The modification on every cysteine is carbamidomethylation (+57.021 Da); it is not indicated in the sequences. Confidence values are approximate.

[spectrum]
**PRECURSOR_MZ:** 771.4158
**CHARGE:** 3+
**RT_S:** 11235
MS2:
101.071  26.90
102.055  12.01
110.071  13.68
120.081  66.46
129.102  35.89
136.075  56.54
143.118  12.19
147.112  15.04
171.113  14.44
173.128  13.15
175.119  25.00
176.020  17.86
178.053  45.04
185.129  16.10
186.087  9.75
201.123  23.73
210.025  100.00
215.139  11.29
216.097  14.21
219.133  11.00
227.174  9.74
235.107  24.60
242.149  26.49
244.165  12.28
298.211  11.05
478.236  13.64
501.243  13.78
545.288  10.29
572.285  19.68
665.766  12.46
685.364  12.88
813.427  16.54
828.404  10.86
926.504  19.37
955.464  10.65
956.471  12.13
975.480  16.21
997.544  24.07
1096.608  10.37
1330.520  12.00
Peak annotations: Imm-Q (101.07) | Imm-E (102.06) | Imm-F (120.08) | Imm-Y (136.08) | y1 (175.12) | y3 (501.24) | b5 (545.29) | y4 (572.29) | y5 (685.36) | y6 (813.43) | b8 (828.40) | y7 (926.50) | b9 (975.48) | y8 (997.54) | y9 (1096.61)
Possible identities:
1) SEKLSPDAFIQVALQLAYYR - 99%
Modifications: none; Monoisotopic mass: 2311.2212 Da; Error: +1.9 ppm; Intensity explained: 41%; Cleavages seen: 11 of 19; Protein's organism: Mus musculus; Stretches of unproven order: S1-S5, P6-A8, I10-Q11

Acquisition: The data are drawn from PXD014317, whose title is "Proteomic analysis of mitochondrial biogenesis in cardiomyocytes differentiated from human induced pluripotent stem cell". Species in the dataset: Homo sapiens and Mus musculus. Recorded for this sample: material: heart; time: adult (90 days); extract: mitochondria-enriched protein extract. Protease used: trypsin. The peptides were measured on Q Exactive.